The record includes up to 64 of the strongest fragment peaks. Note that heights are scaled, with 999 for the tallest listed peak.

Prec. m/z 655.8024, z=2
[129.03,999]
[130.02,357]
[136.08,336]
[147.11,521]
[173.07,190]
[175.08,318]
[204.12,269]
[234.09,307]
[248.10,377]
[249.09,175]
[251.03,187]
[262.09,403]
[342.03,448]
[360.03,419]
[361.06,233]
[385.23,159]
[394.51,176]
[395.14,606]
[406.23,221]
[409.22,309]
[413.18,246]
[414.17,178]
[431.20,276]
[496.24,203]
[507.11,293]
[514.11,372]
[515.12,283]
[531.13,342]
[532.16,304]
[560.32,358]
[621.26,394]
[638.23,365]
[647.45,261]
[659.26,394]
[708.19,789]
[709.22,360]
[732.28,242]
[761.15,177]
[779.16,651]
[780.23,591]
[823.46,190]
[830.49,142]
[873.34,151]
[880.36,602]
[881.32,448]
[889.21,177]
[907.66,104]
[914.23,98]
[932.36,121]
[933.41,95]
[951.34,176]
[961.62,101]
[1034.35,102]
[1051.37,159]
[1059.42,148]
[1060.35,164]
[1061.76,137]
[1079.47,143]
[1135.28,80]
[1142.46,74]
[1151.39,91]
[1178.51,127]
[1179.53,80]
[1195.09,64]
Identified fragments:
708.19  y7
779.16  y8
880.36  y9
342.03  b3-H2O
360.03  b3
262.09  y2
621.26  y6
514.11  b5-H2O
709.22  y7 13C
175.08  y1
507.11  y5
431.20  b4
413.18  b4-H2O
406.23  y4
951.34  y10
Leading candidate: [Gln->pyro-Glu]-QFTATASNTGSSR
Confidence: 99%
Other possibilities: none
Mods: cyclisation to pyroglutamate on the N-terminus
Chemical formula: C53H83N17O22
Organism: Xenopus laevis

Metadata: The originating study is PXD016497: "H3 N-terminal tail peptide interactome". Sample source (organism): Xenopus laevis. The sample: material: egg extract; extract: biotinylated H3.3 N-terminal tail peptide pull-down, streptavidin beads. Protease used: trypsin. These are HCD spectra acquired on Orbitrap Fusion. MS2 resolution: low (0.5 m/z tolerance).